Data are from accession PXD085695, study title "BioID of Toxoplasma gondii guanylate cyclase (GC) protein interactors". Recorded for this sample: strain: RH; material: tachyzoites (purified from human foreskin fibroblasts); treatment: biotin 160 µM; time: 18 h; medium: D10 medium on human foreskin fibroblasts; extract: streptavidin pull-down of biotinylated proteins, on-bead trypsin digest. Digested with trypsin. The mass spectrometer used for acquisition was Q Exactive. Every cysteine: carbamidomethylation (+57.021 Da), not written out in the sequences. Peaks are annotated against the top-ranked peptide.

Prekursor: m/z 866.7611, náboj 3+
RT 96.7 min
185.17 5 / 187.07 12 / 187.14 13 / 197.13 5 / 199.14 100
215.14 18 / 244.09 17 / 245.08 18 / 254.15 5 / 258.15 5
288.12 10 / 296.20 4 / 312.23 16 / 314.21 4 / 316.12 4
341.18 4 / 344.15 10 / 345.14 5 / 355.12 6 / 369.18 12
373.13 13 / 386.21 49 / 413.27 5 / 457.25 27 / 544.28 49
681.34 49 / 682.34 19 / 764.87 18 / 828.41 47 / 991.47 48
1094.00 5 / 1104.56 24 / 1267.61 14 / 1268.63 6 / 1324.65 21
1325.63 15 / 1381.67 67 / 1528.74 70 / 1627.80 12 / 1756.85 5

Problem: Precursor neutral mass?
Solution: The neutral mass is 2597.261 Da, from (m/z − 1.00728) × 3.

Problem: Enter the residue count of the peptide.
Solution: Peptide length = 24 residues.

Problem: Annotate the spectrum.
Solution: 386.21 y3 +PNR, 457.25 y4 +A, 544.28 y5 +S, 681.34 y6 +H, 341.18 y6^2, 828.41 y7 +F, 991.47 y8 +Y, 1104.56 y9 +L, 1267.61 y10 +Y, 1324.65 y11 +G, 1381.67 y12 +G, 1528.74 y13 +F, 764.87 y13^2, 1627.80 y14 +V, 1756.85 y15 +E, 199.14 b2 +VV, 312.23 b3 +L, 413.27 b4 +T, 369.18 y3-17, 682.34 y12-18^2, 187.07 internal GE, 187.14 internal LT-28, 197.13 internal LT-18, 215.14 internal LT, 244.09 internal GEG, 245.08 internal DE, 288.12 internal TGE, 296.20 internal VLT-18, 314.21 internal VLT, 316.12 internal ADE, 344.15 internal DEV, 373.13 internal EGAD

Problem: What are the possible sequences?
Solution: VVLTGEGADEVFGGYLYFHSAPNR, probability 99%

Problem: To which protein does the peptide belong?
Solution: asparagine synthase (glutamine-hydrolyzing) (TGVEG_253430, B9PWN3), residues 375 to 398 (shared; other genes: 1).

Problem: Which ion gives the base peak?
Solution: The peak at m/z 199.14 comes from b2, that is, the first 2 residues (VV), charge 1+.

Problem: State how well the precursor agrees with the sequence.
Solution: Calculated m/z 866.7590 implies an error of +2.5 ppm.

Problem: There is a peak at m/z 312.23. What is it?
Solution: m/z: 312.23 | Ion: b3 | Description: the first 3 residues (VVL), charge 1+